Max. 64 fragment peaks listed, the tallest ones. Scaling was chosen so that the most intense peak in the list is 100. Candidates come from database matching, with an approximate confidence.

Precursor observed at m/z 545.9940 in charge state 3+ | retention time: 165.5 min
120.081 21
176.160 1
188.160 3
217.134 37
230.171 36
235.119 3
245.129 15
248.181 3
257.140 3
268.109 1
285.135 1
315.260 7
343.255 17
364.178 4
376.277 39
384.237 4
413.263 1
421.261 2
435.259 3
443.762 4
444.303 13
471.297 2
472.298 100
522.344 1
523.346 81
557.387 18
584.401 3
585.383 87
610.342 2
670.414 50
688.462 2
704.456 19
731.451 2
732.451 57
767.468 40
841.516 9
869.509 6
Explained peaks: y1 at 376.28, y2 at 523.35, y3 at 670.41, y4 at 767.47, y4^2 at 384.24, b1 at 343.26, b2 at 472.30, b3 at 585.38, b4 at 732.45, b5 at 869.51, b5^2 at 435.26, a1 at 315.26, a2 at 444.30, a3 at 557.39, a4 at 704.46, a5 at 841.52, internal PF-CO at 217.13, internal HP at 235.12, internal PF at 245.13, internal FH-CO at 257.14, internal FH at 285.14, imm(F) at 120.08, cleaved tag at 230.17
Top candidate: (tmt)-LEIFHPFFK(tmt)
Confidence: firm
Other candidates: none in contention
Monoisotopic mass: 1634.9590 Da
Error: +0.7 ppm
Cleavages seen: 8 of 8
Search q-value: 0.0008
From protein: Rho GTPase-activating protein 35 (ARHGAP35, Q9NRY4)
Location: 931-939
Taxon: Homo sapiens
Neutral mass: 1634.960 Da
Residues whose order the peaks leave open: none

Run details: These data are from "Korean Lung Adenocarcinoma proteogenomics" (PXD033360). The sample was obtained from Homo sapiens. The sample: material: lung tissue; clinical group: never-smoker lung adenocarcinoma without EGFR or ALK alteration; extract: tryptic peptides, high-pH reversed-phase fraction, global proteome; fraction: 7. Digestion of the proteins employed trypsin. Fragment spectra were generated by HCD and measured on Q Exactive.